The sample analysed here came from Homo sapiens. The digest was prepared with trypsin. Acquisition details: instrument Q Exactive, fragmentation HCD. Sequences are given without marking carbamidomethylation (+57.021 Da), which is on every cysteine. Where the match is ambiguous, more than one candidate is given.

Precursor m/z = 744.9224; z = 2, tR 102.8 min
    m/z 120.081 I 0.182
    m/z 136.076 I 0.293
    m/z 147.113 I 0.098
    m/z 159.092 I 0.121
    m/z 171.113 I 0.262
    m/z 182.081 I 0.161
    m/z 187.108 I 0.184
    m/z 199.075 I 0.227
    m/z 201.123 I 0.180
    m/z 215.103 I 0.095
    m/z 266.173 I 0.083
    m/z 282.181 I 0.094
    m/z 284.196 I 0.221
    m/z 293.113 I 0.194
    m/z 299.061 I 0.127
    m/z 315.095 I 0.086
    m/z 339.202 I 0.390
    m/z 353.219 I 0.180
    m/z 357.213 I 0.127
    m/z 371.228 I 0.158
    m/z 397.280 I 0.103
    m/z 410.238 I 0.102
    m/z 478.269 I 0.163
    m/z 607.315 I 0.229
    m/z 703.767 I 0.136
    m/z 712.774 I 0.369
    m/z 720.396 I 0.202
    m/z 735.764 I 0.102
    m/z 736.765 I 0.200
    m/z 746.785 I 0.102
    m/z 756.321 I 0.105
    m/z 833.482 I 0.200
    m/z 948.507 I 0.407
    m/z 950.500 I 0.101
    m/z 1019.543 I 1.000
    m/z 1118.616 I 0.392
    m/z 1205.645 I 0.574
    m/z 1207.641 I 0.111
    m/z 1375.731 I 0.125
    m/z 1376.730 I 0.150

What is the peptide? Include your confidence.
IGLSVADLIESMLK
Confidence in the match: 99%
Lower-ranked matches: -

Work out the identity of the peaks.
y1: 147.113
y4: 478.269
y5: 607.315
y6: 720.396
y7: 833.482
y8: 948.507
y9: 1019.543
y10: 1118.616
y11: 1205.645
b2: 171.113
b3: 284.196
b4: 371.228
b4-18: 353.219
int SV: 187.108
int LS: 201.123
int GLSV: 357.213